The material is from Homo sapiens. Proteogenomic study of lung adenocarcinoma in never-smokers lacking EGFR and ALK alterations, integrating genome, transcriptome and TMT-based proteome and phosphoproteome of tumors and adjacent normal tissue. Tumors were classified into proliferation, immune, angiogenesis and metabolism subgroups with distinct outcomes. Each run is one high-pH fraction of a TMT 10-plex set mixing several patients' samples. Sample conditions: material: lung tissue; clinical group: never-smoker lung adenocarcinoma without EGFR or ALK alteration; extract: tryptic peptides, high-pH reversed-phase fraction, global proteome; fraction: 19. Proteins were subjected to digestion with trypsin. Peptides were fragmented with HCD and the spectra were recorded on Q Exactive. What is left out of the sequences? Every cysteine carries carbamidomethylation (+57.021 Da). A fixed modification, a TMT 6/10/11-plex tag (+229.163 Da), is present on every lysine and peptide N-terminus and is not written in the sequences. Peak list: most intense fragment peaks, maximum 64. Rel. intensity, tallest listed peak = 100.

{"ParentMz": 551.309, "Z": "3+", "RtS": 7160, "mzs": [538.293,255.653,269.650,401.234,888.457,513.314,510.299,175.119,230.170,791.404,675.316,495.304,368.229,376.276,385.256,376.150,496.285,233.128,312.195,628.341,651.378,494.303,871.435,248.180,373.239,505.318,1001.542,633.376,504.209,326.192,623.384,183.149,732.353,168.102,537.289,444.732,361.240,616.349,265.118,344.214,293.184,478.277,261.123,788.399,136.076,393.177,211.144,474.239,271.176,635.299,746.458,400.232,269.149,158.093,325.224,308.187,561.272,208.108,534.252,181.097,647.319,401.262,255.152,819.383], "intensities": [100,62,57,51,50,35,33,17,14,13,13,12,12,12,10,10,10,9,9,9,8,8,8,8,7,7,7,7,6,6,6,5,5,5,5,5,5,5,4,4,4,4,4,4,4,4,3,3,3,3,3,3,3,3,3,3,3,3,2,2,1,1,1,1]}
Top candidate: GGGHILPYDQPLR
How sure: 99%
Elemental formula: C72[13C]4H119N20[15N]O20
Monoisotopic mass: 1650.9045 Da
Intensity explained: 72%
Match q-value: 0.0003
Organism: Homo sapiens
Observed mass: 1650.905 Da
Ion assignments:
  175.119 y1
  385.256 y3
  513.314 y4
  628.341 y5
  791.404 y6
  888.457 y7
  444.732 y7^2+
  1001.542 y8
  344.214 b2
  401.234 b3
  538.293 b4
  269.650 b4^2+
  651.378 b5
  326.192 b5^2+
  158.093 y1-NH3
  271.176 y2-NH3
  368.229 y3-NH3
  495.304 y4-H2O
  496.285 y4-NH3
  871.435 y7-NH3
  746.458 b6-H2O
  373.239 a3
  510.299 a4
  623.384 a5
  183.149 int. LP-CO
  211.144 int. LP
  233.128 int. PY-CO
  261.123 int. PY
  376.150 int. PYD
  504.209 int. PYDQ
  136.076 Y immonium
  230.170 tag ion